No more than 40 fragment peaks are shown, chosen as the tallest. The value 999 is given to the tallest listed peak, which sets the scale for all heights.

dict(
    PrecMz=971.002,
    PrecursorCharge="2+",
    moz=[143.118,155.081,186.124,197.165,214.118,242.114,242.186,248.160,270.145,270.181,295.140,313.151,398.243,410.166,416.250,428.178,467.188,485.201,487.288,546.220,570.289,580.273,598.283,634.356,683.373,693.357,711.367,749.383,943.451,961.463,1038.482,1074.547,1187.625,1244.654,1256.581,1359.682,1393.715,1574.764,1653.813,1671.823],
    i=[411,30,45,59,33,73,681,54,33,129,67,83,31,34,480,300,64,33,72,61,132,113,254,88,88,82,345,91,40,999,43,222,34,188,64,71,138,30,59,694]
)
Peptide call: [Carbamidomethyl]-LVPGSADGLIPDDFAPATK
P(correct): 75%
Close rivals: none
Observed mass: 1939.989 Da
Peak identities:
- 143.118: a1
- 155.081: int(PG)
- 242.114: int(PGS)
- 242.186: a2
- 248.160: y2
- 270.145: int(PAT)
- 270.181: b2
- 313.151: int(PGSA)
- 398.243: y4-H2O
- 416.250: y4
- 428.178: int(PGSAD)
- 485.201: int(PGSADG)
- 487.288: y5
- 546.220: int(PDDFA)
- 634.356: y6
- 749.383: y7
- 943.451: y9-H2O
- 961.463: y9
- 1074.547: y10
- 1187.625: y11
- 1244.654: y12
- 1359.682: y13
- 1574.764: y16
- 1653.813: y17-H2O
- 1671.823: y17

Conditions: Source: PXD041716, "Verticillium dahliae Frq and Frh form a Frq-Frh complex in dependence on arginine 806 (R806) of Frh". The biological material was derived from Verticillium dahliae JR2. Sample details: strain: JR2; material: mycelium; medium: simulated xylem medium; time: 2 days; extract: GFP pull-down eluate. Digested with trypsin. The experiment used Q Exactive HF as its mass spectrometer. Peaks come from MaxQuant's processed lists, in which most multiply charged fragments are given as 1+.